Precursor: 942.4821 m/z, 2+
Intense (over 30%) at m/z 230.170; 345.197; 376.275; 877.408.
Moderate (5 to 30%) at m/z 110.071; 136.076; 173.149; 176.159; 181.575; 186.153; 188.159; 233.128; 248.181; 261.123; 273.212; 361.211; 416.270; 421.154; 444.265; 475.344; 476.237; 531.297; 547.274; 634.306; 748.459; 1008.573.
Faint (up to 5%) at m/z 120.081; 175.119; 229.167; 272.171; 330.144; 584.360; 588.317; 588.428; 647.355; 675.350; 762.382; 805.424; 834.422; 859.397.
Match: [+229.1629]-MDASLSTLGNC[+57.0215]EK[+229.1629] (confident, 99%)
Elemental formula: C72[13C]8H136N18[15N]2O27S2 | Precursor mass error: -2.0 ppm | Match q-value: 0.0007 | Protein's organism: Mus musculus | Residues the ladder does not order: L5-S6, T7-E12
Fragment assignments: 230.170 (tag ion), 361.211 (b1+), 376.275 (y1+), 476.237 (b2+), 547.274 (b3+), 634.306 (b4+), 762.382 (y12++), 834.422 (b6+)
Probably co-isolated: [+229.1629]-DVSGSSDPYC[+57.0215]LVK[+229.1629] (2+, m/z 942.99): 444.265 (b2+), 475.344 (y2+), 531.297 (b3+), 588.317 (b4+), 588.428 (y3+), 675.350 (b5+), 748.459 (y4+), 877.408 (b7+), 1008.573 (y6+)

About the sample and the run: Organism: Mus musculus. Peptides were generated by digestion with trypsin. Fragmentation by HCD; spectra measured on Orbitrap Eclipse.